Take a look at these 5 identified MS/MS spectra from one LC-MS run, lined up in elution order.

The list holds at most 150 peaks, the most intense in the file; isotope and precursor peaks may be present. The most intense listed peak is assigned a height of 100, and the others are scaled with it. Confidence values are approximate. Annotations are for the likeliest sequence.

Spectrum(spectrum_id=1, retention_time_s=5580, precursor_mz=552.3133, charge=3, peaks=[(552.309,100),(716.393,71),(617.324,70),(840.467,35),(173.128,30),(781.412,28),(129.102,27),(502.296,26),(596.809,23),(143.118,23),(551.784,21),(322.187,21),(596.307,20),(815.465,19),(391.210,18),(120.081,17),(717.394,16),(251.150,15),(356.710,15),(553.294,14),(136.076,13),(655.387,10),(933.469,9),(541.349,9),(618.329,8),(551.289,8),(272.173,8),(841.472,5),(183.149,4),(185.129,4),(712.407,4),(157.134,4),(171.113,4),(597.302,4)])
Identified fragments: 502.30 y6, 617.32 y7 +D, 716.39 y8 +V, 815.47 y9 +V, 541.35 b5, 655.39 b6 +N, 712.41 b7 +G, 356.71 b7^2, 840.47 b8 +Q, 129.10 y1-H2O, 552.31 precursor^3, 143.12 int(GL-CO), 157.13 int(AL-CO), 171.11 int(GL), 185.13 int(AL), 618.33 y7 iso1, 717.39 y8 iso1, 841.47 b8 iso1
Ranking:
#1 LRSALNGQVVDGGAGLK, probability 90%
Formula: C70H123N23O23 | Bond coverage: 7 of 16 | Source protein: DNA-directed RNA polymerase subunit beta (rpoB, Q88QP2) | Organism: Pseudomonas putida

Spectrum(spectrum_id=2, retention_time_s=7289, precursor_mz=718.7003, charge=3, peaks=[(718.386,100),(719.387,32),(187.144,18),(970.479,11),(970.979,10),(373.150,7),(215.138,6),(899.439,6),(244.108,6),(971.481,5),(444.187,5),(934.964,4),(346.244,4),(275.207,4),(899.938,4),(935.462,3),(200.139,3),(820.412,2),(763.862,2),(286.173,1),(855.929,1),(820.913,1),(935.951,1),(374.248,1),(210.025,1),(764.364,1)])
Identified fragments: 374.25 y3 +KAR, 763.86 y13^2, 820.41 y14^2 +L, 855.93 y15^2 +A, 899.44 y16^2 +S, 934.96 y17^2 +A, 970.48 y18^2 +A, 215.14 b2 +TL, 286.17 b3 +A, 187.14 a2, 200.14 int(KA), 764.36 y13^2 iso1, 820.91 y14^2 iso1, 899.94 y16^2 iso1, 935.46 y17^2 iso1, 970.98 y18^2 iso1, 971.48 y18^2 iso2
Ranking:
#1 TLAASALAYC[Carbamidomethyl]EGKESLDKAR, probability 90%
Formula: C91H152N26O32S | Bond coverage: 7 of 19 | Source protein: Imelysin-like domain-containing protein (PP_0909, Q88PE1) | Organism: Pseudomonas putida

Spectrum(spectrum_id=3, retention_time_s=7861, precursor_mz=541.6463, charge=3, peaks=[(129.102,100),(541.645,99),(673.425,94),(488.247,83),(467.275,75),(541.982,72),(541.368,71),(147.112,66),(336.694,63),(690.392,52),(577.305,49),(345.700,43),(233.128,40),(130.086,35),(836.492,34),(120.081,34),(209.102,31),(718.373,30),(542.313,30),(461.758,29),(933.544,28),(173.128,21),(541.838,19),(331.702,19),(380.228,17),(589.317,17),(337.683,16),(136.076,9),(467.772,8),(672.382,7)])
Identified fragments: 147.11 y1 +K, 673.43 y7, 836.49 y8 +Y, 933.54 y9 +P, 467.28 y9^2, 577.31 b4, 690.39 b5 +L, 345.70 b5^2, 589.32 b10^2, 129.10 y1-H2O, 130.09 y1-NH3, 672.38 b5-H2O, 336.69 b5-H2O^2, 541.65 precursor^3, 488.25 int(PYGAV), 136.08 imm(Y), 467.77 y9^2 iso1, 541.98 precursor^3 iso1, 542.31 precursor^3 iso2
Ranking:
#1 ERYKLPYGAVISVK, probability 90%
Formula: C76H123N19O20 | Bond coverage: 6 of 13 | Source protein: DNA-directed RNA polymerase subunit beta' (rpoC, Q88QP1) | Organism: Pseudomonas putida

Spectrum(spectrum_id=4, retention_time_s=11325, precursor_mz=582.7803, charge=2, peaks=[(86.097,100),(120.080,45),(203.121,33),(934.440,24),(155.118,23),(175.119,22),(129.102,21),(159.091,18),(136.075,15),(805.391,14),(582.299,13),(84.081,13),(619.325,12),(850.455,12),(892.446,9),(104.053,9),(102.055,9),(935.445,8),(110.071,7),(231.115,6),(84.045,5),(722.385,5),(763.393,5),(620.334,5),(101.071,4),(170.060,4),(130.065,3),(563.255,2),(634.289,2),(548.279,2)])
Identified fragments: 175.12 y1 +R, 548.28 y4 +EML, 619.33 y5 +A, 805.39 y6 +W, 934.44 y7 +E, 231.12 b2 +VM, 203.12 a2, 84.05 imm(E-H2O), 86.10 imm(L/I), 102.06 imm(E), 104.05 imm(M), 159.09 imm(W), 935.45 y7 iso1
Ranking:
#1 VMEWAEMLR, probability 99%
Formula: C51H81N13O14S2 | Bond coverage: 5 of 8 | Source protein: Dipeptide ABC transporter-periplasmic binding protein (dppA-I, Q88PG8) | Organism: Pseudomonas putida

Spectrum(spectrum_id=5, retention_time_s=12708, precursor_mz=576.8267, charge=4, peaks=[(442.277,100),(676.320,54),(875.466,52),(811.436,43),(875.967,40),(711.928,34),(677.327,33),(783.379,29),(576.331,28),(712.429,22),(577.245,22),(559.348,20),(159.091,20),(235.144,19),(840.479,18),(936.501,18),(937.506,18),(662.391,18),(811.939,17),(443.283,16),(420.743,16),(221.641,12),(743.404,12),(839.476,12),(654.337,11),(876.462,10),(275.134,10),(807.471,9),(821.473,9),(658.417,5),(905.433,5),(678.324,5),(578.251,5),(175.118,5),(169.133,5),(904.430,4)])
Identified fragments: 175.12 y1 +R, 442.28 y4 +PVA, 221.64 y4^2, 662.39 y11^2, 711.93 y12^2 +V, 654.34 b5, 783.38 b6 +E, 811.44 b13^2, 875.47 b14^2 +Q, 159.09 imm(W), 443.28 y4 iso1, 712.43 y12^2 iso1, 811.94 b13^2 iso1, 875.97 b14^2 iso1, 876.46 b14^2 iso2
Ranking:
#1 RVWPDEVVIRLEEQLPVAR, probability 90%
Formula: C104H170N30O29 | Bond coverage: 8 of 18 | Source protein: Cell division protein FtsQ (ftsQ, Q88N73) | Organism: Pseudomonas putida

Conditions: Species of origin: Pseudomonas putida KT2440. Conditions of this sample: strain: PaW85 (KT2440 isogenic); material: whole cells; genotype: wild type; medium: M9 glucose + casamino acids; time: mid-log phase. Enzyme: trypsin. Which instrument? LTQ Orbitrap XL.